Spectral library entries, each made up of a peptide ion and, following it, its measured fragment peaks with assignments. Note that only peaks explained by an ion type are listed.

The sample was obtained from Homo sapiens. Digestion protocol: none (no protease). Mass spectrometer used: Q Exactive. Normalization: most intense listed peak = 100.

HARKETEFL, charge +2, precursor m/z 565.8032
(279.1702; 9) [y2]
(362.1949; 5) [b6^2+]
(491.2468; 5) [y4-18]
(509.2653; 7) [y4]
(852.4278; 55) [b7]
(922.5005; 5) [y7]
(971.5036; 36) [a8]
(993.5278; 9) [y8]
(999.5018; 52) [b8]
(1130.5986; 100) [prec]
Probability correct: 98%

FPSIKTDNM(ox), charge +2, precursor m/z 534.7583
(166.0533; 19) [y1]
(217.1336; 22) [a2]
(245.1285; 13) [b2]
(280.0959; 6) [y2]
(298.1752; 5) [PSI internal]
(332.1602; 4) [b3]
(452.7120; 7) [y8-17^2+]
(496.1724; 6) [y4]
(560.2689; 5) [y5-64]
(624.2637; 22) [y5]
(642.3419; 7) [PSIKTD internal]
(737.3456; 15) [y6]
(760.3839; 13) [y7-64]
(806.3700; 7) [y7-18]
(807.3626; 11) [y7-17]
(824.3838; 72) [y7]
(857.4386; 18) [y8-64]
(903.4462; 5) [b8]
(921.4342; 100) [y8]
Probability correct: 99%

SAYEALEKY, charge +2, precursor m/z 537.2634
(131.0817; 53) [a2]
(136.0759; 100) [Imm-Y]
(157.1340; 3) [AL-28 internal]
(159.0764; 22) [b2]
(182.0813; 13) [y1]
(185.1282; 6) [AL internal]
(201.0868; 4) [EA internal]
(240.1345; 33) [EK-18 internal]
(243.1339; 5) [LE internal]
(258.1450; 9) [EK internal]
(265.1183; 26) [YE-28 internal]
(293.1134; 27) [YE internal]
(296.1608; 4) [EAL-18 internal]
(310.1760; 34) [y2]
(314.1714; 12) [EAL internal]
(322.1398; 11) [b3]
(364.1495; 26) [AYE internal]
(371.2288; 4) [LEK internal]
(421.2075; 10) [y3-18]
(433.1726; 3) [b4-18]
(439.2186; 20) [y3]
(443.2136; 7) [EALE internal]
(451.1823; 4) [b4]
(522.2202; 4) [b5]
(552.3033; 17) [y4]
(623.3399; 60) [y5]
(734.3708; 19) [y6-18]
(752.3799; 43) [y6]
(897.4323; 4) [y7-18]
(915.4464; 57) [y7]
(986.4839; 4) [y8]
Probability correct: 99%

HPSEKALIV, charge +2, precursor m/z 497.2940
(231.1707; 29) [y2]
(235.1190; 66) [b2]
(316.6592; 15) [b6-18^2+]
(373.2035; 8) [b7-18^2+]
(429.7492; 10) [b8-18^2+]
(442.2298; 13) [PSEK internal]
(513.2670; 20) [PSEKA internal]
(561.2805; 13) [b5-18]
(579.2889; 8) [b5]
(626.3499; 57) [PSEKAL internal]
(632.3156; 25) [b6-18]
(650.3262; 19) [b6]
(735.4119; 57) [a7]
(745.3987; 37) [b7-18]
(759.4624; 14) [y7]
(763.4099; 100) [b7]
(856.5106; 69) [y8]
(876.4917; 19) [b8]
(993.5743; 49) [prec]
Probability correct: 99%

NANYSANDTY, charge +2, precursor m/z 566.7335
(136.0757; 97) [Imm-Y]
(158.0921; 33) [a2]
(182.0811; 100) [y1]
(186.0874; 42) [b2]
(283.1300; 23) [y2]
(300.1294; 23) [b3]
(463.1938; 15) [b4]
(621.2643; 18) [b6]
Probability correct: 99%

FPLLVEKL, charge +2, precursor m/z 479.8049
(132.1021; 14) [y1]
(217.1337; 30) [a2]
(245.1291; 23) [b2]
(260.1965; 25) [y2]
(324.2285; 30) [PLL internal]
(342.2010; 7) [LVE internal]
(357.2125; 6) [VEK internal]
(371.2264; 8) [y3-18]
(389.2385; 19) [y3]
(423.2986; 8) [PLLV internal]
(443.3018; 9) [a4]
(455.2855; 7) [LLVE internal]
(471.2906; 6) [b4]
(488.3088; 27) [y4]
(552.3390; 9) [PLLVE internal]
(570.3600; 6) [b5]
(601.3903; 70) [y5]
(699.4073; 8) [b6]
(714.4760; 50) [y6]
(811.5273; 100) [y7]
Probability correct: 99%